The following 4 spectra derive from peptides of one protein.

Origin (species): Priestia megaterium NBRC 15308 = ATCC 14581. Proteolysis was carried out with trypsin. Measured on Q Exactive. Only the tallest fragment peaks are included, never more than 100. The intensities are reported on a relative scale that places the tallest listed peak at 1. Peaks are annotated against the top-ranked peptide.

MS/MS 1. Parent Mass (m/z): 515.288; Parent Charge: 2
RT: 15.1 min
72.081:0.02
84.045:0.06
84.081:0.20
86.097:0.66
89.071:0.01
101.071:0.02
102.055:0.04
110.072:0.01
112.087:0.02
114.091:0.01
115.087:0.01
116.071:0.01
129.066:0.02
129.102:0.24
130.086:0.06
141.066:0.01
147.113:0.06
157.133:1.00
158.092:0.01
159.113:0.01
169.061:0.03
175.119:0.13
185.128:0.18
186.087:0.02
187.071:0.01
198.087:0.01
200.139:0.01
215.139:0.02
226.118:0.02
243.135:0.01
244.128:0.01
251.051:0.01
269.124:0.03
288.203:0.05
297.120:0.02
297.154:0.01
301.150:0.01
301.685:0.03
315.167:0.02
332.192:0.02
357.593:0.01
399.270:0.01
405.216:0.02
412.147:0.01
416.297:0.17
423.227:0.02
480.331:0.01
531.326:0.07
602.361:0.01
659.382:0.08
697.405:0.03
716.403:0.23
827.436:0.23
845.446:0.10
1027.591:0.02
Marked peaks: y1 +R 175.12 | y2 +I 288.20 | y3 +K 416.30 | y4 +D 531.33 | y5 +A 602.36 | y5++ 301.69 | y6 +G 659.38 | y7 +G 716.40 | y8 +E 845.45 | y8++ 423.23 | b2 +AI 185.13 | y1-NH3 158.09 | y3-NH3 399.27 | y8-H2O 827.44 | a2 157.13 | int(GA-CO) 101.07 | int(GA) 129.07 | int(EG-H2O) 169.06 | int(GGA) 186.09 | int(EG) 187.07 | int(IE-CO) 215.14 | int(IE) 243.14 | int(DK) 244.13 | int(ADK) 315.17 | imm. E-H2O 84.05 | imm. K-NH3 84.08 | imm. L/I 86.10 | imm. E 102.06 | imm. R-NH3 112.09
Call: AIEGGADKIR
ID confidence: almost certain, 99%

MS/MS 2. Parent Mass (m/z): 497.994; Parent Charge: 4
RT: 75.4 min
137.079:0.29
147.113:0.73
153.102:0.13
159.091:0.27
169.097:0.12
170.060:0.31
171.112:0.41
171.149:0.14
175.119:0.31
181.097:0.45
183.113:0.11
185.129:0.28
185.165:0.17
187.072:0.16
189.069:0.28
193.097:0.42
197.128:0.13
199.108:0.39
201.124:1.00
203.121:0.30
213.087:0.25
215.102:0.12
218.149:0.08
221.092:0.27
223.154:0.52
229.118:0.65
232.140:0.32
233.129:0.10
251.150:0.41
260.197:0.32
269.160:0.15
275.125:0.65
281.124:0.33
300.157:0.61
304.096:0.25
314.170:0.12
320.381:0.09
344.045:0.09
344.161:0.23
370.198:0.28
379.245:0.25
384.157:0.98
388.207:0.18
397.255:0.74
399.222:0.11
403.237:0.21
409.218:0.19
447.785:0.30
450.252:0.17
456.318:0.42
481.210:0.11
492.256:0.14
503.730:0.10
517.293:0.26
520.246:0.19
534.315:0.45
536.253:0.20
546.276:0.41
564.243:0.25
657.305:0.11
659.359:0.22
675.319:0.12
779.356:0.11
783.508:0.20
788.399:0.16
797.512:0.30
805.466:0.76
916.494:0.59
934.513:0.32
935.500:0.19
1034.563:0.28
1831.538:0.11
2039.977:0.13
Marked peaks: y1 +K 147.11 | y2 +I 260.20 | y3 +H 397.26 | y4 +H 534.32 | y7 +SAL 805.47 | y7++ 403.24 | y7+++ 269.16 | y8 +E 934.51 | y9++ +V 517.29 | b2 +YG 221.09 | b3 +Y 384.16 | b4 +P 481.21 | y3-H2O 379.25 | y8-H2O 916.49 | b5-H2O 564.24 | a2 193.10 | int(DGM) 304.10 | int(LHH) 388.21 | int(SALH) 409.22
Call: YGYPTADGMVESALHHIK
ID confidence: almost certain, 99%

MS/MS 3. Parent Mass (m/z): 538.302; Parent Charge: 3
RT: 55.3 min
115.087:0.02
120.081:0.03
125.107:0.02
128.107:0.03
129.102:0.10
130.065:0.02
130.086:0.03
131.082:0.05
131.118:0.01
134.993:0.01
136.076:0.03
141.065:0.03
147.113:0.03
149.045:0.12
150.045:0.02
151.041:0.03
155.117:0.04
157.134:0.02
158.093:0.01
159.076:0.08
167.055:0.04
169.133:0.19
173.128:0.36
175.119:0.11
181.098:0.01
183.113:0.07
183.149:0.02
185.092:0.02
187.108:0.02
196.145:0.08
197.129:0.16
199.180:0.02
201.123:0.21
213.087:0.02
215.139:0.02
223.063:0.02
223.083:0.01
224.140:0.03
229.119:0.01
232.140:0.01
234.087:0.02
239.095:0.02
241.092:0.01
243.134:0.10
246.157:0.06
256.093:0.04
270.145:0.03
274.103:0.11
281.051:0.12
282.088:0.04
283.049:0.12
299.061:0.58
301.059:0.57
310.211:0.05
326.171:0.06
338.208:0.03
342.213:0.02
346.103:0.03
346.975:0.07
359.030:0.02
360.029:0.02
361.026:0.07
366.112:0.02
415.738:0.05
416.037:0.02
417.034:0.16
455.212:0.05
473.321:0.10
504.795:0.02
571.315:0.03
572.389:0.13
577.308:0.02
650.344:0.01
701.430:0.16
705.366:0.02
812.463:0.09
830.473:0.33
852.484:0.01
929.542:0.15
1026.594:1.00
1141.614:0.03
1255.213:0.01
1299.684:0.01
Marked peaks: y1 +R 175.12 | y2 +A 246.16 | y4 +KV 473.32 | y5 +V 572.39 | y6 +E 701.43 | y7 +E 830.47 | y7++ 415.74 | y8 +V 929.54 | y9 +P 1026.59 | y10 +D 1141.61 | y10++ 571.32 | y12 +SA 1299.68 | y12++ 650.34 | b2 +IS 201.12 | y1-NH3 158.09 | y6-H2O++ 342.21 | y7-H2O 812.46 | y9-H2O++ 504.80 | b2-H2O 183.11 | a2 173.13 | int(SA-CO) 131.08 | int(SA-H2O) 141.07 | int(SA) 159.08 | int(PV-CO) 169.13 | int(DP-CO) 185.09 | int(PV) 197.13 | int(DP) 213.09 | int(VE) 229.12 | int(SAD-H2O) 256.09 | int(SAD) 274.10 | int(PVE) 326.17 | int(PVEE) 455.21
Call: ISLSADPVEEVKVAR
ID confidence: almost certain, 99%

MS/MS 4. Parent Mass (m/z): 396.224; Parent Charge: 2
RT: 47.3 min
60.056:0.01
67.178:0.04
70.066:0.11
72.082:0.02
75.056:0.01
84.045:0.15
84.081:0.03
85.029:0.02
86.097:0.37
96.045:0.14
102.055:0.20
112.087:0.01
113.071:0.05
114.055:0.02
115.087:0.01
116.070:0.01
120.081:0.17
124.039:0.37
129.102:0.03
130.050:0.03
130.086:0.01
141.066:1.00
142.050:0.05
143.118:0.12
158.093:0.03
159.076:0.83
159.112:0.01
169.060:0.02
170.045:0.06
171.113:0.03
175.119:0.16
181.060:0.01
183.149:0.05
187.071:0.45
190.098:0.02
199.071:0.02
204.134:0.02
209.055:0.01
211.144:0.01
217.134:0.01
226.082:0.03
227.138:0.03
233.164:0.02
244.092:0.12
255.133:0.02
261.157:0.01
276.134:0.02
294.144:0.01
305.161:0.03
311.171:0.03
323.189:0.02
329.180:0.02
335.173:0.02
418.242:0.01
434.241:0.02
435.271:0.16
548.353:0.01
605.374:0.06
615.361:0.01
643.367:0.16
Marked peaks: y1 +R 175.12 | y3 +LF 435.27 | y4 +L 548.35 | y5 +G 605.37 | b2 +GE 187.07 | b3 +G 244.09 | y1-NH3 158.09 | y2-NH3 305.16 | y3-NH3 418.24 | b2-H2O 169.06 | b3-H2O 226.08 | a2 159.08 | int(GL-CO) 143.12 | int(GL) 171.11 | imm. E-H2O 84.05 | imm. L/I 86.10 | imm. E 102.06 | imm. R-NH3 112.09 | imm. F 120.08
Call: GEGLLFR
ID confidence: highly likely, 95%

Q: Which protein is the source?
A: 4-hydroxy-3-methylbut-2-en-1-yl diphosphate synthase (flavodoxin) (ispG, A0A0B6ALZ7).

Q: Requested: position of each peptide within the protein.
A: AIEGGADKIR (95-104), YGYPTADGMVESALHHIK (147-164), ISLSADPVEEVKVAR (236-250), GEGLLFR (323-329).

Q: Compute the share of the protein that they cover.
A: Covered: 50 of 370 residues = 14%.